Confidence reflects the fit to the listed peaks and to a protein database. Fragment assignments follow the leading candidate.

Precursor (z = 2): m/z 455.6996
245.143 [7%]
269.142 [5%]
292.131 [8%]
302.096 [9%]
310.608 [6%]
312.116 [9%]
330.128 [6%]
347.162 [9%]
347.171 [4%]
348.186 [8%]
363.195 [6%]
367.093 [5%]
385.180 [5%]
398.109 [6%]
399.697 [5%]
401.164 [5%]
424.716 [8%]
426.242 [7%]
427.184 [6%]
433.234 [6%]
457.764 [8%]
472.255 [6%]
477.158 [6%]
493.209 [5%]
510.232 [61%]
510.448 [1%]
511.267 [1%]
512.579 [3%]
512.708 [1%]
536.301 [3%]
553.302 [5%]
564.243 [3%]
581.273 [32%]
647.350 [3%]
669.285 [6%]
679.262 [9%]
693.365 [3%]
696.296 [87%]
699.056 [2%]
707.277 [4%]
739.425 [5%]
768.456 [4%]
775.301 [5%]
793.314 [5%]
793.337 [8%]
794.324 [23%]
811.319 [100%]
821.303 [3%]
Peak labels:
m/z 347.171: y3 +GDR
m/z 510.232: y4 +Y
m/z 581.273: y5 +A
m/z 696.296: y6 +D
m/z 811.319: y7 +D
m/z 330.128: b3 +VDD
m/z 401.164: b4 +A
m/z 493.209: y4-NH3
m/z 564.243: y5-NH3
m/z 679.262: y6-NH3
m/z 793.314: y7-H2O
m/z 312.116: b3-H2O
m/z 292.131: internal AYG
m/z 302.096: internal DDA
Best hit: VDDAYGDR
Confidence: confident
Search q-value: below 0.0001
Source protein: Glycine dehydrogenase (decarboxylating) (gcvP, A5FMT0)
Precursor neutral mass: 909.385 Da
Order not fixed by the main ion series: G6-R8

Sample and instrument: The sample was sourced from Flavobacterium johnsoniae. Sample details: medium: CYE medium. The proteins underwent trypsin digestion. Measurements were performed with timsTOF Pro as the instrument.